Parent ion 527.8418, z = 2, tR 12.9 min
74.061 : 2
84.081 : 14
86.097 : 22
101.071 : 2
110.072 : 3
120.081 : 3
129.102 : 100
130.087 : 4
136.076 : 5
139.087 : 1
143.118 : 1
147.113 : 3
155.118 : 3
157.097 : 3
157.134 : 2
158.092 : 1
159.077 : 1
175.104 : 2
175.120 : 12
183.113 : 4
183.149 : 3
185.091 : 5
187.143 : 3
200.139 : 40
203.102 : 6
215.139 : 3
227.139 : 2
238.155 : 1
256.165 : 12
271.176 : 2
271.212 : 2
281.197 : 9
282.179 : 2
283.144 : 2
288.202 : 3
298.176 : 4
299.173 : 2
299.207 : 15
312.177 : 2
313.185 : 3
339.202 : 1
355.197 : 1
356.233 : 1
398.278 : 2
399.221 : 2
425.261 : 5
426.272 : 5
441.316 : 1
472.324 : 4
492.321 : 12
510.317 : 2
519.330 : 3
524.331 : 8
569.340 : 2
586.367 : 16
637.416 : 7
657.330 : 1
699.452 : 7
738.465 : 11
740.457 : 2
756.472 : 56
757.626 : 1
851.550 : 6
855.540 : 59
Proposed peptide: AKVGINALLR, probability 99%
Mass error: +3.0 ppm | Matched intensity: 75% | Precursor neutral mass: 1053.669 Da | Stretches of unproven order: A7-L8
Fragment matches: 84.081 imm K-NH3, 86.097 imm L/I, 129.102 int VG-CO, 157.097 int VG, 158.092 y1-NH3, 175.120 y1, 183.113 b2-NH3, 200.139 b2, 271.176 y2-NH3, 271.212 a3, 281.197 b3-H2O, 282.179 b3-NH3, 288.202 y2, 299.173 int INA, 299.207 b3, 339.202 b4-NH3, 356.233 b4, 398.278 int KVGI, 472.324 y4, 492.321 y9++, 519.330 p-NH3++, 569.340 y5-NH3, 586.367 y5, 699.452 y6, 756.472 y7, 855.540 y8

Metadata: Digestion of the proteins employed trypsin. What were the spectra measured on? Q Exactive HF.